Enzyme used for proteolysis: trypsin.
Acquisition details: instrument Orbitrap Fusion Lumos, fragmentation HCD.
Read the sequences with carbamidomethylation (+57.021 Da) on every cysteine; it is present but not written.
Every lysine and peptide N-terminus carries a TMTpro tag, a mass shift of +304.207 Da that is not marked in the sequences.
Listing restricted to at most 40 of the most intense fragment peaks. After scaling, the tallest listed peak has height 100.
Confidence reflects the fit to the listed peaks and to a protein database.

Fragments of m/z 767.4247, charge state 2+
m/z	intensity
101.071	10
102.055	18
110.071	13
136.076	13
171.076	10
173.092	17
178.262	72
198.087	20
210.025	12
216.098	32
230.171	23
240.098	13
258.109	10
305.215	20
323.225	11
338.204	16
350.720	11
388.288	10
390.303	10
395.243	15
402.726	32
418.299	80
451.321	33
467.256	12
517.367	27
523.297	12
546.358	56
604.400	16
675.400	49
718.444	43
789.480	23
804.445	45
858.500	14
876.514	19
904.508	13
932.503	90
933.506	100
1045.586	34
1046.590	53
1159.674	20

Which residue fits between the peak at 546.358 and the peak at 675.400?
The gap comes to 129.042. The residue that fits is glutamate (E), residue mass 129.043.

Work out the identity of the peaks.
b1 +L: 418.30
b2 +Q: 546.36
b3 +E: 675.40
b4 +E: 804.45
b5 +Q: 932.50
b6 +L: 1045.59
a1: 390.30
a5: 904.51
immonium Q: 101.07
immonium E: 102.06
intact tag: 305.22
b5 13C: 933.51

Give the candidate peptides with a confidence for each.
{"LQEEQLLNTAA": "secure"}

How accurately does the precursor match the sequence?
Calculation gives m/z 767.4258, hence an error of -1.5 ppm.